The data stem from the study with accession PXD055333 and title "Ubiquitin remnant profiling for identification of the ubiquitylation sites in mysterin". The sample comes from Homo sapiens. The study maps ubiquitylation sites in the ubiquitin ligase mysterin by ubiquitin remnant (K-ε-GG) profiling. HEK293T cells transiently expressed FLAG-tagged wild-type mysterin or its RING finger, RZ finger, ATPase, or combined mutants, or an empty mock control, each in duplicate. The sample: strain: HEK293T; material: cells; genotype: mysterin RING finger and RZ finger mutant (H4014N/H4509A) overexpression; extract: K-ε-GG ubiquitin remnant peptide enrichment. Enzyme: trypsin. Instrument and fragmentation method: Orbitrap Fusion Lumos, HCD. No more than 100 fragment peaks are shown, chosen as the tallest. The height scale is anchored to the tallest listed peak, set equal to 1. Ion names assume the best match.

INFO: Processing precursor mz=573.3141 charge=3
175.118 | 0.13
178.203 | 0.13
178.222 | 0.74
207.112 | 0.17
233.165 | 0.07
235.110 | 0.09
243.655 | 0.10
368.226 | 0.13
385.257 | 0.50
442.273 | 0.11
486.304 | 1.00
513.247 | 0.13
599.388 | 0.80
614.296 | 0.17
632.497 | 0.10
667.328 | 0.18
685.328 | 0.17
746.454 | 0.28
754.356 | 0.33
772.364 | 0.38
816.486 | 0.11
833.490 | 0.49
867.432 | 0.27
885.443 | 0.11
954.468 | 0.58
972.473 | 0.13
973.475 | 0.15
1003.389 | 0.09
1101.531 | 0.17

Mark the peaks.
y1: 175.118
y3: 385.257
y4: 486.304
y4++: 243.655
y5: 599.388
y6: 746.454
y7: 833.490
b4: 513.247
b5: 614.296
b6: 685.328
b7: 772.364
b8: 885.443
b9: 972.473
y3-NH3: 368.226
b6-H2O: 667.328
b7-H2O: 754.356
b8-H2O: 867.432
b9-H2O: 954.468
b10-H2O: 1101.531
a2: 235.110
b9 isotope: 973.475

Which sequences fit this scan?
DFIHTASISFLTPLR
Est. probability: 0.99

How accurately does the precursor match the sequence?
The computed m/z is 573.3139; the error is therefore +0.3 ppm.

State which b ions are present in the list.
b4, b5, b6, b7, b8 and b9.